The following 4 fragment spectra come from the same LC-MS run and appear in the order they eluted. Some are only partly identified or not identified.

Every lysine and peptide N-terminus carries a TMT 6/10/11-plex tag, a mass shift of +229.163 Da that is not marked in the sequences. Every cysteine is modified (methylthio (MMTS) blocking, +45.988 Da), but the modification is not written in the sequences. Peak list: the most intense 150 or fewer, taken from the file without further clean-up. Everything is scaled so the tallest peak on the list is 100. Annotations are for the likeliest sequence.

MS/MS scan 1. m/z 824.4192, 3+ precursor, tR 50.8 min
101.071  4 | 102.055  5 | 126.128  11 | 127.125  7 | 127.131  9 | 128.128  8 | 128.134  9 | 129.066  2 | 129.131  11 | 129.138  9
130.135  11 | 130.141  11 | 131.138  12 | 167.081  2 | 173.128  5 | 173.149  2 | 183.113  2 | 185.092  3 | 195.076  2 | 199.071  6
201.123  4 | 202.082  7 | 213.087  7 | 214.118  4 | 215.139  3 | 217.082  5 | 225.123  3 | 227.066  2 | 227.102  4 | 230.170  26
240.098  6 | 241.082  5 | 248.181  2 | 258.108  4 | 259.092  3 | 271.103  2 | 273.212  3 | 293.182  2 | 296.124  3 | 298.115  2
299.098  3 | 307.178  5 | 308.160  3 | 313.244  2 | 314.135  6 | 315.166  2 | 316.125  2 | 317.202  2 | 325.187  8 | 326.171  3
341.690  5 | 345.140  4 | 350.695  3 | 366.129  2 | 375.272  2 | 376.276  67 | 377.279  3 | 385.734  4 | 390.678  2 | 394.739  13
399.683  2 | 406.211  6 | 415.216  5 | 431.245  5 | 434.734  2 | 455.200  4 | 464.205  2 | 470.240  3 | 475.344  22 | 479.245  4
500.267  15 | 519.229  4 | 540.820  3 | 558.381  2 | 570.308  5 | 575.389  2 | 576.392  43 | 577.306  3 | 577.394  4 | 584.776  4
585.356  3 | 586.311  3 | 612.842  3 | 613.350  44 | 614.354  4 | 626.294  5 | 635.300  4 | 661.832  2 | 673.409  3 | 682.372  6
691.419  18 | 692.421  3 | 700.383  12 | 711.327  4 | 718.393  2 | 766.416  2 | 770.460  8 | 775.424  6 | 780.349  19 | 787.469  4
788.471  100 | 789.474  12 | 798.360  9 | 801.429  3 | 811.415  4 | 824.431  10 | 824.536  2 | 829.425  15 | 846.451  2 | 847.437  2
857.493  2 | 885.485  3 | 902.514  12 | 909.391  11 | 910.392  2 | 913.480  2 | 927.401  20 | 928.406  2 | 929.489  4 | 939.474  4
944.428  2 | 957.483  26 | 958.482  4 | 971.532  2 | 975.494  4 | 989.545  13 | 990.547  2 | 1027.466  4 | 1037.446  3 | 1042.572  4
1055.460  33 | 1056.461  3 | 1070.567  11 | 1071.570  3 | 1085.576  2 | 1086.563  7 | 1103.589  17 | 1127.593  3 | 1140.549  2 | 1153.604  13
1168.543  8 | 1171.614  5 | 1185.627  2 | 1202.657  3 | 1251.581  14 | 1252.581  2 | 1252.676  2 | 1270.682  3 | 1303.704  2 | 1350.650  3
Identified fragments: y1+ +K 376.276; y2+ +V 475.344; y3+ +T 576.392; y4+ +D 691.419; y5+ +P 788.471; y5++ 394.739; y6+ +N 902.514; y7+ +S 989.545; y8+ +N 1103.589; y9+ +V 1202.657; y10+ +T 1303.704; b1+ +S 317.202; b2+ +N 431.245; b4+ +S[Phospho]L 711.327; b5+ +S 798.360; b6+ +E 927.401; b7+ +Q 1055.460; b8+ +L 1168.543; y3-H2O+ 558.381; y4-H2O+ 673.409; y5-H2O+ 770.460; y5-H2O++ 385.734; y6-NH3+ 885.485; y7-H2O+ 971.532; y8-H2O+ 1085.576; y8-NH3+ 1086.563; y9-NH3+ 1185.627; b3-H3PO4+ 500.267; b4-H3PO4+ 613.350; b5-H3PO4+ 700.383; b5-H2O+ 780.349; b6-H3PO4+ 829.425; b6-H2O+ 909.391; b7-H3PO4+ 957.483; b7-H2O+ 1037.446; b8-H3PO4+ 1070.567; b9-H3PO4+ 1171.614; b9-H2O+ 1251.581; b10-H3PO4+ 1270.682; b10-H2O+ 1350.650; a7+ 1027.466; a8+ 1140.549; internal LS-CO 173.128; internal LS-H2O 183.113; internal PD-CO 185.092; internal SE-H2O 199.071; internal LS 201.123; internal NS 202.082; internal PD 213.087; internal VN 214.118; internal LT 215.139; internal SE 217.082; internal EQ-H2O 240.098; internal EQ 258.108; internal PDT-H2O 296.124; internal NSN-H2O 298.115; internal PDT 314.135; internal TVN 315.166; internal NSN 316.125; internal SEQ 345.140; imm. Q 101.071; imm. E 102.055; intact tag 230.170; tag reporter 126.128; tag reporter 127.125; tag reporter 127.131; tag reporter 128.128; tag reporter 128.134; tag reporter 129.131; tag reporter 129.138; tag reporter 130.135; tag reporter 130.141; tag reporter 131.138; y1+ isotope 377.279; y3+ isotope 577.394; b4-H3PO4+ isotope 614.354; y4+ isotope 692.421; y5+ isotope 789.474; b6-H2O+ isotope 910.392; b6+ isotope 928.406; b7-H3PO4+ isotope 958.482; y7+ isotope 990.547; b7+ isotope 1056.461; b8-H3PO4+ isotope 1071.570; b9-H2O+ isotope 1252.581
Candidate: SNS[Phospho]LSEQLTVNSNPDTVK (firm, 99%)
Theoretical neutral mass: 2470.2358 Da | Explained intensity: 79% | Precursor neutral mass: 2470.236 Da | Order not fixed by the main ion series: S3-L4

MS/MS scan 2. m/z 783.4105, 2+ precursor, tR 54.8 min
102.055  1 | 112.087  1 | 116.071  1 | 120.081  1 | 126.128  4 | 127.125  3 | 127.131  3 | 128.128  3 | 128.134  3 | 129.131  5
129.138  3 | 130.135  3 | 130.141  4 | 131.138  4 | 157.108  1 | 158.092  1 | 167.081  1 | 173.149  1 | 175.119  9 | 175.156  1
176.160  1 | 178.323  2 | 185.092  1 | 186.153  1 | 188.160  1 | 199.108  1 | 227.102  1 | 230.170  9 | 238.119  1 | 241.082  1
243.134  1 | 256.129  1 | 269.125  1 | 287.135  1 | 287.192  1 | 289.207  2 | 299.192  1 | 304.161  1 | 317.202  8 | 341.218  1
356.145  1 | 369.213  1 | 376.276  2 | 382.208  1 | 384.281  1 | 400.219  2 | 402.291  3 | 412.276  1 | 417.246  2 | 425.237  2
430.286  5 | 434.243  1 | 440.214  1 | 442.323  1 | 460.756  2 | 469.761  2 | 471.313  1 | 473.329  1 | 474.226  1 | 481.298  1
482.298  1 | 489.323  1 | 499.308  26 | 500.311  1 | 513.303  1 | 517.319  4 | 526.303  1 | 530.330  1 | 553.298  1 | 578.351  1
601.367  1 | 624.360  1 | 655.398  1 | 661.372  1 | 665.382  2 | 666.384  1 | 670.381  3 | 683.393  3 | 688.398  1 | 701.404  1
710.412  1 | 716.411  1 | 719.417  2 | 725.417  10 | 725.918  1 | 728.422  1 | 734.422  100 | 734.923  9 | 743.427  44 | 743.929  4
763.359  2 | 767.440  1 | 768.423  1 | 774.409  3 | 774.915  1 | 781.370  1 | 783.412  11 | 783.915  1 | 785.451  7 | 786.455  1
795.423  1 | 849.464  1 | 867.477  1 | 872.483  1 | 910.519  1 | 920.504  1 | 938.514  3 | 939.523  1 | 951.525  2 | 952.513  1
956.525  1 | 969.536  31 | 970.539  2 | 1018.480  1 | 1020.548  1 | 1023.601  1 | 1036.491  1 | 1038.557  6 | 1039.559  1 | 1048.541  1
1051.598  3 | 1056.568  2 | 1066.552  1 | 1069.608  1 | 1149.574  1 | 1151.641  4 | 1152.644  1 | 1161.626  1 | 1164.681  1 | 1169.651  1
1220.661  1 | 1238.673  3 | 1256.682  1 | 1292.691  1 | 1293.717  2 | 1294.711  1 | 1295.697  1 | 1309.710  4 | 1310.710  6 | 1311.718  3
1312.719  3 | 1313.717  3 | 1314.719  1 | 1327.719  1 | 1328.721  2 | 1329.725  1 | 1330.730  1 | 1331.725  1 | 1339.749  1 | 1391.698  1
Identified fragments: y1+ +R 175.119; y2+ +E 304.161; y3+ +L 417.246; y4+ +I 530.330; y5+ +A 601.367; y6+ +S 688.398; y7+ +P 785.451; y8+ +S 872.483; y9+ +P 969.536; b1+ +S 317.202; b2+ +I 430.286; b5+ +S[Phospho]PS 781.370; b8+ +PSA 1036.491; b9+ +I 1149.574; b11+ +LE 1391.698; y1-H2O+ 157.108; y1-NH3+ 158.092; y2-NH3+ 287.135; y3-NH3+ 400.219; y4-NH3+ 513.303; y6-H2O+ 670.381; y7-H2O+ 767.440; y7-NH3+ 768.423; y9-H2O+ 951.525; y9-NH3+ 952.513; y10-H3PO4+ 1038.557; y11-H3PO4+ 1151.641; b2-H2O+ 412.276; b3-H3PO4+ 499.308; b5-H3PO4+ 683.393; b5-H2O+ 763.359; b7-H3PO4+ 867.477; b8-H3PO4+ 938.514; b8-H2O+ 1018.480; b9-H3PO4+ 1051.598; b10-H3PO4+ 1164.681; b11-H3PO4+ 1293.717; a1+ 289.207; a2+ 402.291; parent-H3PO4++ 734.422; parent-H2O++ 774.409; parent++ 783.412; internal PS-H2O 167.081; internal PS 185.092; internal PSA-H2O 238.119; internal LE 243.134; internal PSA 256.129; internal PSAI 369.213; internal PSPSA 440.214; internal PSAIL 482.298; internal PSPSAI 553.298; imm. E 102.055; imm. R-NH3 112.087; intact tag 230.170; tag reporter 126.128; tag reporter 127.125; tag reporter 127.131; tag reporter 128.128; tag reporter 128.134; tag reporter 129.131; tag reporter 129.138; tag reporter 130.135; tag reporter 130.141; tag reporter 131.138; b3-H3PO4+ isotope 500.311; parent-H3PO4++ isotope 734.923; parent-H2O++ isotope 774.915; parent++ isotope 783.915; y7+ isotope 786.455; b8-H3PO4+ isotope 939.523; y9+ isotope 970.539; y10-H3PO4+ isotope 1039.559; y11-H3PO4+ isotope 1152.644; b11-H3PO4+ isotope 1294.711
Candidate: SIS[Phospho]PSPSAILER (firm, 99%)
Theoretical neutral mass: 1564.8065 Da | Explained intensity: 69% | Precursor neutral mass: 1564.806 Da | Order not fixed by the main ion series: none

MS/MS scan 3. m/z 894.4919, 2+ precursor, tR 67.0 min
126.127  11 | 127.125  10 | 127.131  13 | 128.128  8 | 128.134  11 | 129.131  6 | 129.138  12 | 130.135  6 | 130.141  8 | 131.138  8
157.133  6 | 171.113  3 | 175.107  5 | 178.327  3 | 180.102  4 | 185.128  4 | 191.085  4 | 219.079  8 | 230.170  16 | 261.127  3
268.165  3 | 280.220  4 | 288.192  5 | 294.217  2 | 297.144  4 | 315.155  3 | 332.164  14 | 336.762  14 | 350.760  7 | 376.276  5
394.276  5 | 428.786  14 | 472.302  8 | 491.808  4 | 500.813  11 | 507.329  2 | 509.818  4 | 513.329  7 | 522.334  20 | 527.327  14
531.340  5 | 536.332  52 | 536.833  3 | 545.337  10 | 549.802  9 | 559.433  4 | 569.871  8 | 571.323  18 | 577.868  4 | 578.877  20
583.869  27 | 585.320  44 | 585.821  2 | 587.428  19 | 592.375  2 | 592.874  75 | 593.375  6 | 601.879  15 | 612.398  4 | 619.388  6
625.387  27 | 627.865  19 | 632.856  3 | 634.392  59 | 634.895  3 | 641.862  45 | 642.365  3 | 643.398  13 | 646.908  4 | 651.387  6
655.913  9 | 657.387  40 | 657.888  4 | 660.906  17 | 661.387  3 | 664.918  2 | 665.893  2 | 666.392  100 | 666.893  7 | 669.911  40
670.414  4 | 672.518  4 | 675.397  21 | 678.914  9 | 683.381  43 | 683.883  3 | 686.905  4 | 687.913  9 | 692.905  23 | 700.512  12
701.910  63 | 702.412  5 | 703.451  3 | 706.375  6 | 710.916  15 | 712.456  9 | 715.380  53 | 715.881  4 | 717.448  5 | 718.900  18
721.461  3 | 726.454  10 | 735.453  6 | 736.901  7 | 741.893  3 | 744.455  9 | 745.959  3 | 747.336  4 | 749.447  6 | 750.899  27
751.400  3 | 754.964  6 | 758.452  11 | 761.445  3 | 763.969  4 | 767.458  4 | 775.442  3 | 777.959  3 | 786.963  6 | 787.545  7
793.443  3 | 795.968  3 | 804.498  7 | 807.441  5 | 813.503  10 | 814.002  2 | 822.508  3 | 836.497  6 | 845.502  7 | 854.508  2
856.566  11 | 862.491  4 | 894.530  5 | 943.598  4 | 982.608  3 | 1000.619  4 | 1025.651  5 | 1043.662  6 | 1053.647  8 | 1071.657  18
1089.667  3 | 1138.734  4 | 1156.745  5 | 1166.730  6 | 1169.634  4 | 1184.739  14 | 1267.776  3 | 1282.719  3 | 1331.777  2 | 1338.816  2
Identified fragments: y2+ +GV 175.107; y3+ +L 288.192; b1+ +K 587.428; b2+ +I 700.512; b3+ +S 787.545; b6++ +S[Phospho]SG 549.802; b7+ +A 1169.634; b7++ 585.320; b8+ +L 1282.719; b8++ 641.862; b9++ +M[Oxidation] 715.380; b10++ +A 750.899; b11++ +L 807.441; b4-H3PO4+ 856.566; b5-H3PO4+ 943.598; b6-H3PO4+ 1000.619; b6-H3PO4++ 500.813; b7-H3PO4+ 1071.657; b7-H3PO4++ 536.332; b8-H3PO4+ 1184.739; b8-H3PO4++ 592.874; b8-H2O++ 632.856; b9-H3PO4+ 1331.777; b9-H3PO4++ 666.392; b9-H2O++ 706.375; b10-H3PO4++ 701.910; b10-H2O++ 741.893; b11-H3PO4++ 758.452; b12-H3PO4++ 786.963; a1+ 559.433; a2+ 672.518; parent-H3PO4++ 845.502; parent-CH4SO++ 862.491; internal AL-CO 157.133; internal LG 171.113; internal AL 185.128; internal M[Oxidation]A-CO 191.085; internal M[Oxidation]A 219.079; internal LM[Oxidation] 261.127; internal ALM[Oxidation] 332.164; intact tag 230.170; tag reporter 126.127; tag reporter 127.125; tag reporter 127.131; tag reporter 128.128; tag reporter 128.134; tag reporter 129.131; tag reporter 129.138; tag reporter 130.135; tag reporter 130.141; tag reporter 131.138; b7-H3PO4++ isotope 536.833; b7++ isotope 585.821; b8-H3PO4++ isotope 593.375; b8++ isotope 642.365; b9-H3PO4++ isotope 666.893; b10-H3PO4++ isotope 702.412; b9++ isotope 715.881; b10++ isotope 751.400
Candidate: KISS[Phospho]SGALM[Oxidation]ALGV (good, 95%)
Theoretical neutral mass: 1786.9670 Da | Explained intensity: 50% | Precursor neutral mass: 1786.969 Da | Order not fixed by the main ion series: S4-G6, G12-V13

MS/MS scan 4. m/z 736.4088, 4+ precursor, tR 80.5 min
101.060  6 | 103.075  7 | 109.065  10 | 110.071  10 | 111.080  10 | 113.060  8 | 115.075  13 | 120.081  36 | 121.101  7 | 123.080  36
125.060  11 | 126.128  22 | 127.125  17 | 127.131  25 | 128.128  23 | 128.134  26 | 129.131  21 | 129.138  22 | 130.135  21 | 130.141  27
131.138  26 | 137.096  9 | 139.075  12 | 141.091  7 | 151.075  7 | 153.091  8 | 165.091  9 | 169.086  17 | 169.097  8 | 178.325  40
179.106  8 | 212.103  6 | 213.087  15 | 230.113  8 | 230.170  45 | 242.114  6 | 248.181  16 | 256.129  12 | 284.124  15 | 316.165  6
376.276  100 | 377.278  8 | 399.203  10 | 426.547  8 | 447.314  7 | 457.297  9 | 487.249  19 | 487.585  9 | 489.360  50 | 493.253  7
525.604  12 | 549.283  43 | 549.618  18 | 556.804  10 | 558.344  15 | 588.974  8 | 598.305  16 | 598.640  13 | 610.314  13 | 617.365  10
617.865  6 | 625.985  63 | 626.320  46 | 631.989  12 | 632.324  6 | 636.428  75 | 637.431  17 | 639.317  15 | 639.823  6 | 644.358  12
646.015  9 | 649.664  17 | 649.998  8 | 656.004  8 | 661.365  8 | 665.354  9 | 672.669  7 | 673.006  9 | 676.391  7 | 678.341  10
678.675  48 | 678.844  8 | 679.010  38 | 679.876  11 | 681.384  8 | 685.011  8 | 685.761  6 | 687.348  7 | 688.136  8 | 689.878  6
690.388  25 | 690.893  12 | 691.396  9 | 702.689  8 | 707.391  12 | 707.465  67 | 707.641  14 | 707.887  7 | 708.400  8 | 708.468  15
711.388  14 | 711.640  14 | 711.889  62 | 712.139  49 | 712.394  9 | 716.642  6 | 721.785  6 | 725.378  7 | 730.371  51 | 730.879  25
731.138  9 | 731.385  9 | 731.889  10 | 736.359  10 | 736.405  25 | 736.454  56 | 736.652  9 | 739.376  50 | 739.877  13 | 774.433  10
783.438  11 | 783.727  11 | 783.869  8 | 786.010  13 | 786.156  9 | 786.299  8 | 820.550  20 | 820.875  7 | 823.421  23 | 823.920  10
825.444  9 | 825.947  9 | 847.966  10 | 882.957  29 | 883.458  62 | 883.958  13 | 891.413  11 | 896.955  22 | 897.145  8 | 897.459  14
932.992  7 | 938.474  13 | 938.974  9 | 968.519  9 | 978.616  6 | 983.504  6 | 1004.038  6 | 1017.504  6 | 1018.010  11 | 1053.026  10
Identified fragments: y1+ +K 376.276; y2+ +L 489.360; y3+ +F 636.428; y4+ +A 707.465; y5+ +L 820.550; y7+ +SA 978.616; b7++ 639.317; b7+++ 426.547; b9++ +SL 739.376; b9+++ 493.253; b10+++ +P 525.604; b11++ +A 823.421; b11+++ 549.283; b12++ +F 896.955; b12+++ 598.305; b13+++ +T 631.989; y11-NH3++ 676.391; b4-H3PO4+ 610.314; b9-H3PO4++ 690.388; b9-H2O++ 730.371; b11-H3PO4++ 774.433; b12-H3PO4++ 847.966; b13-H2O++ 938.474; b15-H2O++ 1017.504; b16-H2O++ 1053.026; parent++++ 736.405; internal PA 169.097; internal ASA-H2O 212.103; internal ASA 230.113; internal PAF 316.165; imm. H 110.071; imm. F 120.081; intact tag 230.170; tag reporter 126.128; tag reporter 127.125; tag reporter 127.131; tag reporter 128.128; tag reporter 128.134; tag reporter 129.131; tag reporter 129.138; tag reporter 130.135; tag reporter 130.141; tag reporter 131.138; y1+ isotope 377.278; b11+++ isotope 549.618; b12+++ isotope 598.640; b13+++ isotope 632.324; y3+ isotope 637.431; b7++ isotope 639.823; b9-H3PO4++ isotope 690.893; b9-H3PO4++ 2nd isotope 691.396; b9-H2O++ isotope 730.879; b9-H2O++ 2nd isotope 731.385; b9-H2O++ 3rd isotope 731.889; parent++++ isotope 736.652; b9++ isotope 739.877; b11++ isotope 823.920; b12++ isotope 897.459; b13-H2O++ isotope 938.974; b15-H2O++ isotope 1018.010
Candidate: SHSS[Phospho]PKDSLPAFTASALAFLK (tentative, 45%); else SHS[Phospho]SPKDSLPAFTASALAFLK (speculative, 30%); else S[Phospho]HSSPKDSLPAFTASALAFLK (speculative, 20%)
The site of the modification is ambiguous.
Precursor neutral mass: 2941.606 Da

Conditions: Taxon: Mus musculus. For digestion, trypsin was used. Acquired on Orbitrap Fusion Lumos.